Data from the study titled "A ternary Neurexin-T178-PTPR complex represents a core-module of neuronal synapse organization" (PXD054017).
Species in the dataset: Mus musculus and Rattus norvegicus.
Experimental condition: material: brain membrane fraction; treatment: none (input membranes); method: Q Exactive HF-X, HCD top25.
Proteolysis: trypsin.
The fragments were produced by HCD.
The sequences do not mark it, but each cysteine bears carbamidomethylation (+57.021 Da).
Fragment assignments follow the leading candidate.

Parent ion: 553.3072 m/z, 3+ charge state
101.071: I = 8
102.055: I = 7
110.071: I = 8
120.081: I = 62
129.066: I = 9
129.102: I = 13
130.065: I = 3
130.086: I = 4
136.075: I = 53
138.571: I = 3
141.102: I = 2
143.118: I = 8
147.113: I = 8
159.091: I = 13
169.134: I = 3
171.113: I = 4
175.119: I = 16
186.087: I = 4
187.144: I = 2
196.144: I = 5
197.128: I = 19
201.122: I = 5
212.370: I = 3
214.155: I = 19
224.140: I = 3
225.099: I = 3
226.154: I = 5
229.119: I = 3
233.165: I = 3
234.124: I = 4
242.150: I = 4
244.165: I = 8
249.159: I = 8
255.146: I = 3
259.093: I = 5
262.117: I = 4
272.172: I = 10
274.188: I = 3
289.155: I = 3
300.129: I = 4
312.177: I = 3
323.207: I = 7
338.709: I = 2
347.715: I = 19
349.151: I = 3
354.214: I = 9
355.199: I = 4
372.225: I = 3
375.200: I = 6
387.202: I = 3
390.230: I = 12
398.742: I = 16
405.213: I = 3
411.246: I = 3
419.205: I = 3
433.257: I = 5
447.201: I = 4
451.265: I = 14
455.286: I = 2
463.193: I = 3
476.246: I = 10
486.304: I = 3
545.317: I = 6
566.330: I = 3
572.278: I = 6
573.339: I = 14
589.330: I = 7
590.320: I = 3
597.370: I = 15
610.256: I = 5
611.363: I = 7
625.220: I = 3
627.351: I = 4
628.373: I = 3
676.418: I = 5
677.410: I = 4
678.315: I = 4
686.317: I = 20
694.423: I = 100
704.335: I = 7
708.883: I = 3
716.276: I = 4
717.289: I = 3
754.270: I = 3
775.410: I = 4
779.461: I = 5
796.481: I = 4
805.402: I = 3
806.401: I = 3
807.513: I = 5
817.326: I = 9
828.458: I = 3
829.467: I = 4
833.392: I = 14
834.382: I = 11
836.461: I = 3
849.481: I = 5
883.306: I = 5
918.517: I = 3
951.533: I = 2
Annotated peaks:
ion	m/z
y_1	147.113
y_2	244.165
y_3	372.225
y_5	597.370
y_6	694.423
y_6^2	347.715
y_7	807.513
y_11^2	627.351
y_12^2	708.883
b_2	242.150
b_3	405.213
b_6	704.335
y_1-H2O	129.102
y_1-NH3	130.086
y_2-H2O	226.154
y_3-H2O	354.214
y_3-NH3	355.199
b_2-H2O	224.140
b_3-H2O	387.202
b_5-H2O	572.278
b_7-H2O	833.392
b_7-NH3	834.382
a_1	101.071
a_2	214.155
parent^2	829.467
internal GQ	186.087
internal NF-CO	234.124
internal NF	262.117
internal GQN	300.129
internal PPK	323.207
internal YGQ	349.151
internal NFI	375.200
internal GQNF	447.201
internal PPKQ	451.265
internal YGQN	463.193
imm F	120.081
imm Y	136.075
Proposed sequence: QIYGQNFIPPKQPK
Conf.: 99%
Modified residues: none; Calculated mass: 1656.8988 Da; Precursor error: +0.6 ppm; Matched intensity: 56%; Backbone bonds with an ion: 9 of 13; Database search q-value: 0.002; Stretches of unproven order: Q1-I2, G4-N6, P10-K11